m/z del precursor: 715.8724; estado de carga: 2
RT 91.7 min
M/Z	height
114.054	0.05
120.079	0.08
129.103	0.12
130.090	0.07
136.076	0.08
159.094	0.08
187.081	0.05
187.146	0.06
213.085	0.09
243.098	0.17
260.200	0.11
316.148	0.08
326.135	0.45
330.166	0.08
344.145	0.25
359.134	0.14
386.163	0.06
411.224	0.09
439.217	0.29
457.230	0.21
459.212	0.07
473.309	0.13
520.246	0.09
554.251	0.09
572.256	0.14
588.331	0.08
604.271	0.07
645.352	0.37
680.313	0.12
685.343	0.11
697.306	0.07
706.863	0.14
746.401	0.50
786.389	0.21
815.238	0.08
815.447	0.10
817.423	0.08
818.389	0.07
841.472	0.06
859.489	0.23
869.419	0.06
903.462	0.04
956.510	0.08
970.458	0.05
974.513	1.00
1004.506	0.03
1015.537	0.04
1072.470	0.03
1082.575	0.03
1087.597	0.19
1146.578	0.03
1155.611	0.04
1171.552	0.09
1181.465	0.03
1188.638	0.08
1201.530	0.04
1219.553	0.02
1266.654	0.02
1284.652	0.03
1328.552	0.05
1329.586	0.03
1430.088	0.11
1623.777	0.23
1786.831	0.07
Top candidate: (ac)-AETIDLTGDGGVLK
Posterior probability: 0.99
Modifications: acetylation on the N-terminus
Matched intensity: 69%
Backbone bonds with an ion: 12 of 13
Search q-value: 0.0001
Observed mass: 1429.730 Da
Residues whose order the peaks leave open: none
Peak assignments:
114.054 → b1
129.103 → y1-H2O
243.098 → b2
260.200 → y2
316.148 → a3
326.135 → b3-H2O
330.166 → TID internal
344.145 → b3
439.217 → b4-H2O
457.230 → b4
459.212 → ETID internal
473.309 → y5
554.251 → b5-H2O
572.256 → b5
588.331 → y6
645.352 → y7
685.343 → b6
706.863 → precursor-H2O++
746.401 → y8
786.389 → b7
841.472 → y9-H2O
859.489 → y9
956.510 → y10-H2O
974.513 → y10
1072.470 → b11
1087.597 → y11
1171.552 → b12
1188.638 → y12
1284.652 → b13

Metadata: Sample details: organism: Hordeum vulgare; strain: Golden Promise; material: embryo; extract: phosphopeptide enrichment (HAMMOC, titania). Protease used: trypsin. Which instrument? TripleTOF 5600.